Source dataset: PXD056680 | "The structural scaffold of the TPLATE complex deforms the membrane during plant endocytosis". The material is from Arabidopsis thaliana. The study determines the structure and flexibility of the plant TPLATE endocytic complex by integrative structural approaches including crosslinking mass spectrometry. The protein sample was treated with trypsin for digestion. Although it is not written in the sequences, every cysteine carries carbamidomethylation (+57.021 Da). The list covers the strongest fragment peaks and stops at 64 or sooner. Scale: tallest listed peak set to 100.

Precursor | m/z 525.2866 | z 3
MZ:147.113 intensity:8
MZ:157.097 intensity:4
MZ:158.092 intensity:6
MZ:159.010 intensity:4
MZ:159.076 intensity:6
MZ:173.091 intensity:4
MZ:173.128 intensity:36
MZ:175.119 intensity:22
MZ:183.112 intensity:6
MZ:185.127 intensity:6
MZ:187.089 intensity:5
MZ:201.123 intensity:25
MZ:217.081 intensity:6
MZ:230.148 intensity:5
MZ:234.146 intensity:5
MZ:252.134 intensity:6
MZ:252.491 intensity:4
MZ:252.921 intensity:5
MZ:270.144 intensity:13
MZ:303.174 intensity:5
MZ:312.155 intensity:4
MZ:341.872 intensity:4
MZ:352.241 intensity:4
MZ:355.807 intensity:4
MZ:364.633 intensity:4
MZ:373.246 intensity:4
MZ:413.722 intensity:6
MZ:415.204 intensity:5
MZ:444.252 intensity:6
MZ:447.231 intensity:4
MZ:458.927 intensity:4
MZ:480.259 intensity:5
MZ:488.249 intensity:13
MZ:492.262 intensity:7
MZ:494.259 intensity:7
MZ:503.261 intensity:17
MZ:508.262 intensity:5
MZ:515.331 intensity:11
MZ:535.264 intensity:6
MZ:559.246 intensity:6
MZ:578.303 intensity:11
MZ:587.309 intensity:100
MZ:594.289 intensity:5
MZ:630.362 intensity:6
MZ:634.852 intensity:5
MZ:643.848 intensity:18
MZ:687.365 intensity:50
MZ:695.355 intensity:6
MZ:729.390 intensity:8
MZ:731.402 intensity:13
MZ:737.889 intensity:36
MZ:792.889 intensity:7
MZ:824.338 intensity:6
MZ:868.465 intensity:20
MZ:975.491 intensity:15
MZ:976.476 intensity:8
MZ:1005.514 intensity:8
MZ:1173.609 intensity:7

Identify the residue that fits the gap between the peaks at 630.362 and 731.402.
The interval measures 101.040 and matches threonine (T), residue mass 101.048.

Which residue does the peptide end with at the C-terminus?
R (arginine).

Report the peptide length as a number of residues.
Peptide length = 14 residues.

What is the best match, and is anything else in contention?
VTSLPAHHTDLVQR 99%

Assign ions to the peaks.
y1-NH3 at 158.09 | a2 at 173.13 | y1 at 175.12 | b2-H2O at 183.11 | b2 at 201.12 | int. TD at 217.08 | b3-H2O at 270.14 | y2 at 303.17 | y13+++ at 492.26 | y8-H2O++ at 494.26 | y8++ at 503.26 | y4 at 515.33 | y10-H2O++ at 578.30 | y10++ at 587.31 | y5 at 630.36 | y11-H2O++ at 634.85 | y11++ at 643.85 | y12++ at 687.37 | y6 at 731.40 | y13++ at 737.89 | y7 at 868.47 | y8 at 1005.51 | y10 at 1173.61